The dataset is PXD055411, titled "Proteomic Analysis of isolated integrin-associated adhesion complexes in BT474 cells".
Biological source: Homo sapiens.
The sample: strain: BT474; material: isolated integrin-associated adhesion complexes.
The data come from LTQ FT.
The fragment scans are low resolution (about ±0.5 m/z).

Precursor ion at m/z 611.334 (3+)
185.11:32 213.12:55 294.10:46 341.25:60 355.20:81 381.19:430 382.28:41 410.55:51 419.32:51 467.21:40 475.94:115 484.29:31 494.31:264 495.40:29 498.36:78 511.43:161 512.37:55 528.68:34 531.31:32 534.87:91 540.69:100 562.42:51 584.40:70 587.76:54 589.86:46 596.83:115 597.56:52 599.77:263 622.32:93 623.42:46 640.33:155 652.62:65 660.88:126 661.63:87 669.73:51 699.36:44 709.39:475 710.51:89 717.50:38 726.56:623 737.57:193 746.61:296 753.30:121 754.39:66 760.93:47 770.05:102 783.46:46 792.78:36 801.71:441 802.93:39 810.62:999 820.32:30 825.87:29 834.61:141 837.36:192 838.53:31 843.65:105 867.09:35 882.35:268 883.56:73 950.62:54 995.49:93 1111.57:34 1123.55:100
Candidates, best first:
1. VLQGLEIELQSQLSMK[Oxidation]	99%
Formula: C79H138N20O27S | Intensity explained: 76% | Source protein: Keratin, type I cytoskeletal 16 (KRT16, P08779) | Protein positions: 339-354 | Taxon: Homo sapiens | Observed mass: 1830.980 Da
Peak labels: y2 = 294.10; y3 = 381.19; y4 = 494.31; y5 = 622.32; y6 = 709.39; y6 2+ = 355.20; y7 = 837.36; y7 2+ = 419.32; y8 = 950.62; y8 2+ = 475.94; y9 2+ = 540.69; y11 2+ = 661.63; y13 2+ = 746.61; y14 2+ = 810.62; y15 2+ = 867.09; b2 = 213.12; b3 = 341.25; b5 = 511.43; b6 = 640.33; b7 = 753.30; b8 = 882.35; b9 = 995.49; b9 2+ = 498.36; b10 = 1123.55; b10 2+ = 562.42; b13 2+ = 726.56; b14 2+ = 770.05; y7-NH3 = 820.32; y13-H2O 2+ = 737.57; b12-H2O 2+ = 660.88; b14-H2O 2+ = 760.93; a2 = 185.11; y10 2+ or b11-H2O 2+ = 596.83; y3 13C = 382.28; y4 13C = 495.40; b5 13C = 512.37; y5 13C = 623.42; y6 13C = 710.51; b7 13C = 754.39; y7 13C = 838.53